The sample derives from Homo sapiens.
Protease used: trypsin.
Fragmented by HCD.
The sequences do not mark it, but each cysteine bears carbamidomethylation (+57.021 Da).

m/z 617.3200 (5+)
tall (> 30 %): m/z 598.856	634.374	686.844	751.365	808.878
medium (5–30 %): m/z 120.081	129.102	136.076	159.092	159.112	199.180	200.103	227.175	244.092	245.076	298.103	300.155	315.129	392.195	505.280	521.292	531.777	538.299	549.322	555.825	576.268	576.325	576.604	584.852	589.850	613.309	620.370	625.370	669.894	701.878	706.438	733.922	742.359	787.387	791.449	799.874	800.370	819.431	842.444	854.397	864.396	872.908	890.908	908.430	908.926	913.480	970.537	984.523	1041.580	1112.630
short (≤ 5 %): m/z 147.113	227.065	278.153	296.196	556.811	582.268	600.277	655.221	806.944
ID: LIKPKVMEGTVAAQDEFYRSGWALNMK (confident, 99%)
Modifications: none
Calculated mass: 3081.5780 Da
Mass error: -4.7 ppm
Share of listed intensity explained: 74%
Bonds covered: 14 of 26
Source protein: Tyrosine-protein kinase CSK (CSK, P41240)
Protein's organism: Homo sapiens
Order not fixed by the main ion series: K3-T10, R19-A23
Peak annotations: immonium F (120.081), y1-18 (129.102), immonium Y (136.076), y1 (147.113), immonium W (159.092), a2 (199.180), int(AQ) (200.103), int(DE-18) (227.065), b2 (227.175), int(QD) (244.092), int(DE) (245.076), y2 (278.153), int(AQD) (315.129), y3 (392.195), y4 (505.280), y9(2+) (531.777), b10(2+) (549.322), b11-18(2+) (589.850), b11(2+) (598.856), y10(2+) (613.309), b12-18(2+) (625.370), b12(2+) (634.374), b13(2+) (669.894), y11(2+) (686.844), b14(2+) (733.922), y12-18(2+) (742.359), y12(2+) (751.365), y13-18(2+) (799.874), y13-17(2+) (800.370), y13(2+) (808.878), y14-17(2+) (864.396), y14(2+) (872.908), y15(2+) (908.430), y15(2+) M+1 (908.926)